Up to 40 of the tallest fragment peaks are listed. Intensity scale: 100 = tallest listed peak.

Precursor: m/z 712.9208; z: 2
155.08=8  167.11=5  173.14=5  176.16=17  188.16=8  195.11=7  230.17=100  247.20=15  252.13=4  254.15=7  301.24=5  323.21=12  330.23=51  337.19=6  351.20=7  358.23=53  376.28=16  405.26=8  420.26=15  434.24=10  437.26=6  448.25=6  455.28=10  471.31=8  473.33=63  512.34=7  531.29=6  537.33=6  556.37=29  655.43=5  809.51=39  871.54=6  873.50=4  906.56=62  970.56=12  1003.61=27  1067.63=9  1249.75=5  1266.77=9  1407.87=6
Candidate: [TMT6plex]-QPPPGVM[Oxidation]PK[TMT6plex]
Certainty: 99%
Molecular formula: C59[13C]8H111N13[15N]2O16S; Precursor mass error: +0.5 ppm; Explained intensity: 75%; Backbone bonds with an ion: 5 of 8; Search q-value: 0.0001; Protein: CCR4-NOT transcription complex subunit 1 (CNOT1, A5YKK6); Protein positions: 686-694; Neutral mass: 1423.827 Da
Interpreted peaks: 230.17 is cleaved tag; 252.13 is int(PPG); 254.15 is int(PGV); 330.23 is a1; 351.20 is int(PPGV); 358.23 is b1; 376.28 is y1; 405.26 is y6-CH4SO(2+); 437.26 is y6(2+); 448.25 is int(PPPGV); 455.28 is b2; 473.33 is y2; 556.37 is y3-CH4SO; 655.43 is y4-CH4SO; 809.51 is y6-CH4SO; 873.50 is y6; 906.56 is y7-CH4SO; 970.56 is y7; 1003.61 is y8-CH4SO

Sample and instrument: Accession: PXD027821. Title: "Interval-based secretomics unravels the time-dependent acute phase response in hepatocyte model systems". Source organism: Homo sapiens. Secretomes dried, processed by SP3, digested with trypsin/LysC, TMT-labelled, pooled, high-pH reversed-phase fractionated into 8 fractions; nanoLC C18 50 cm, DDA on Q Exactive Plus or Orbitrap Fusion Lumos. The sample: material: secretome (cell culture supernatant). Proteins were subjected to digestion with trypsin.